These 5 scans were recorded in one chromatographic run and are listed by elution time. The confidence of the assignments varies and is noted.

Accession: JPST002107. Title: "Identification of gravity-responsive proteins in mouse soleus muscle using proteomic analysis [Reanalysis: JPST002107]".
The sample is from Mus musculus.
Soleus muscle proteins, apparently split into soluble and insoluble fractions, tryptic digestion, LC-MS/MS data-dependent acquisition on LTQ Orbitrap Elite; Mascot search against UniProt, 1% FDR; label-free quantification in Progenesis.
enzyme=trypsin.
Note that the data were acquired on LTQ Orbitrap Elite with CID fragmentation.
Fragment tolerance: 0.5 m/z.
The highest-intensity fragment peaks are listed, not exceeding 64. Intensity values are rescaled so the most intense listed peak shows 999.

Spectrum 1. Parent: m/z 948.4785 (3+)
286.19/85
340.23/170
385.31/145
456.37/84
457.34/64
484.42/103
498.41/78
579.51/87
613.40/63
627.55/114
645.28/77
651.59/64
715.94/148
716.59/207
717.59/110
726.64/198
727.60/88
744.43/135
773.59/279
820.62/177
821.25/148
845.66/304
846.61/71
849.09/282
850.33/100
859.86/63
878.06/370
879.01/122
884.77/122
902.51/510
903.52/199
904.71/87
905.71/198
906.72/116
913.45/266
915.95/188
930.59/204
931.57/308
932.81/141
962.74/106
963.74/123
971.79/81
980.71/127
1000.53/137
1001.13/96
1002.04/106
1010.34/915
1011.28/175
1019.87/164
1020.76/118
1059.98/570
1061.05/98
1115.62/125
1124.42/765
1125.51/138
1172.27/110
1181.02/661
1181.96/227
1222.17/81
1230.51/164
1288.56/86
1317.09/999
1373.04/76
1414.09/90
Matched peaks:
mz,ion
579.51,y5
773.59,y6
902.51,y7
651.59,y10++
849.09,y13++
1010.34,y16++
1059.98,y17++
1124.42,y18++
1181.02,y19++
1230.51,y20++
878.06,y22+++
1373.04,y23++
915.95,y23+++
385.31,b4
484.42,b5
726.64,b7
962.74,b9
1019.87,b10
1414.09,b13
971.79,b17++
1000.53,y8-NH3
727.60,b7 isotope
903.52,y7 isotope
1020.76,b10 isotope
Top candidate: VLGDVIEVHGKHEERQDEH[Carbamidomethyl]GFISR 0.45; VLGDVIEVHGKHEERQDE[Carbamidomethyl]HGFISR 0.15
These differ only in where the modification sits.
Measured neutral mass: 2842.414 Da

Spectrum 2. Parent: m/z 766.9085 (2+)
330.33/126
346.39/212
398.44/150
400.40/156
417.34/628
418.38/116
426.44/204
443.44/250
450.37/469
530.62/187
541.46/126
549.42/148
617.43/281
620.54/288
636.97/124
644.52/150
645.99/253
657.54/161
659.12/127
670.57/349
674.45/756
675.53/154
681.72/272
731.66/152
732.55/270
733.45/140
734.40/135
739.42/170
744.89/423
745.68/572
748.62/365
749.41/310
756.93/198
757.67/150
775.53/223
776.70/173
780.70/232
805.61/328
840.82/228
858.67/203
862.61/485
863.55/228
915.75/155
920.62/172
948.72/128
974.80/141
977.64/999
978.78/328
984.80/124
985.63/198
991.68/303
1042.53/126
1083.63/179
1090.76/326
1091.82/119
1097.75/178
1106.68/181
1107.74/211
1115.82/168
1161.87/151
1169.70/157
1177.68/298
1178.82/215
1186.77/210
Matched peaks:
mz,ion
450.37,y4
549.42,y5
620.54,y6
805.61,y7
920.62,y8
977.64,y9
1090.76,y10
1161.87,y11
645.99,y12++
443.44,b4
1083.63,b10
978.78,y9 isotope
1091.82,y10 isotope
Top candidate: IEEALGDK[Carbamidomethyl]AVFAGR 0.35; IEEALGD[Carbamidomethyl]KAVFAGR 0.30; [Carbamidomethyl]-IEEALGDKAVFAGR 0.05
These differ only in where the modification sits.
Measured neutral mass: 1531.802 Da

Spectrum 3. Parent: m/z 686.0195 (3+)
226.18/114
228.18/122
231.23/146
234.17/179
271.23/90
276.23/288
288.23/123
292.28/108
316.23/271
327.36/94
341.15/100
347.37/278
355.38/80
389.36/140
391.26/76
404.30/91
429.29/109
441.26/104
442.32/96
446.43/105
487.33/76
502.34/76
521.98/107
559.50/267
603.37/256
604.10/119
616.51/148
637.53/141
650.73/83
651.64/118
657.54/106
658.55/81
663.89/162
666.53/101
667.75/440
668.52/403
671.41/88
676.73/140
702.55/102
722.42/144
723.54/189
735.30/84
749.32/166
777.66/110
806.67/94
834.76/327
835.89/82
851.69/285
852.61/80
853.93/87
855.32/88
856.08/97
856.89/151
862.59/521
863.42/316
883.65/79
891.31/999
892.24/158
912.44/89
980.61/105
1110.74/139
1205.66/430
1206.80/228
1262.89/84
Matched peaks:
mz,ion
234.17,y2
347.37,y3
559.50,y5
722.42,y6
980.61,y8
777.66,y12++
834.76,y13++
891.31,y14++
276.23,b2
389.36,b3
666.53,b5
667.75,b10++
749.32,b11++
912.44,b14++
603.37,y10++ or b9++
851.69,b6 or y7
1205.66,y10 or b9
Top candidate: FKLNYK[Carbamidomethyl]PQEEYPDLSK 0.70
Measured neutral mass: 2055.037 Da

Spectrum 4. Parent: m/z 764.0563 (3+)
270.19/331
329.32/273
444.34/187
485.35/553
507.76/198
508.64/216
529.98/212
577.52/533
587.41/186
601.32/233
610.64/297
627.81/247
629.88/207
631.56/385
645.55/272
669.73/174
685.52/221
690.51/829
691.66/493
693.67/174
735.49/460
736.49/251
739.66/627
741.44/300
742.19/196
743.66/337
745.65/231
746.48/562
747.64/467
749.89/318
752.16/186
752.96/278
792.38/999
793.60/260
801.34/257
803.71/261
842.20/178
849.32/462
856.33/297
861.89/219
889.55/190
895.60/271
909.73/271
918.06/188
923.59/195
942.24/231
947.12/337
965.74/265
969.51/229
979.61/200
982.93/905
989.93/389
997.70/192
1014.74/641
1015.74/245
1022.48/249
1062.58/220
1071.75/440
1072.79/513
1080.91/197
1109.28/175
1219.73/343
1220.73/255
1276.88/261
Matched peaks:
mz,ion
577.52,y5
690.51,y6
803.71,y7
1014.74,y9
1071.75,y10
749.89,y15++
485.35,b3
645.55,b4
792.38,b5
1219.73,b10
610.64,b10++
1276.88,b11
801.34,b14++
965.74,b17++
1022.48,b18++
1072.79,b19++
997.70,y9-NH3
629.88,b11-H2O++
735.49,b13-H2O++
1015.74,y9 isotope
1220.73,b10 isotope
Top candidate: [Carbamidomethyl]-KIWC[Carbamidomethyl]FGPDGTGPNILTDITK 0.55; K[Carbamidomethyl]IWC[Carbamidomethyl]FGPDGTGPNILTDITK 0.15
These differ only in where the modification sits.
Measured neutral mass: 2289.147 Da

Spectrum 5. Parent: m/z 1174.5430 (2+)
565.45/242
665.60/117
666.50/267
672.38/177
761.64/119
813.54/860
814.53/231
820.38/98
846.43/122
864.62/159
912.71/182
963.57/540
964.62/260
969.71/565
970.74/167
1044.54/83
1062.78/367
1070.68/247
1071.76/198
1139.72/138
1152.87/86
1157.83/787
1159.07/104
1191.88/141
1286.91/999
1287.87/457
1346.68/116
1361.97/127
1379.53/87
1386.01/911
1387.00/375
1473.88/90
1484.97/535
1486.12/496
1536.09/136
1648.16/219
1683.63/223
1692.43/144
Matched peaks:
mz,ion
565.45,y4
666.50,y5
813.54,y6
912.71,y7
969.71,y8
1070.68,y9
1157.83,y10
1286.91,y11
1386.01,y12
1484.97,y13
1648.16,y14
864.62,b8
963.57,b9
1062.78,b10
1191.88,b11
1536.09,b15
1139.72,y10-H2O
846.43,b8-H2O
1361.97,b13-H2O
814.53,y6 isotope
964.62,b9 isotope
970.74,y8 isotope
1071.76,y9 isotope
1287.87,y11 isotope
1387.00,y12 isotope
1486.12,y13 isotope
Top candidate: WGEAGAEYVVESTGVFTTM[Carbamidomethyl]EK 0.35; WGEAGAEYVVESTGVFTTME[Carbamidomethyl]K 0.30; WGEAGAEYVVESTGVFTTMEK[Carbamidomethyl] 0.10
These differ only in where the modification sits.
Measured neutral mass: 2347.071 Da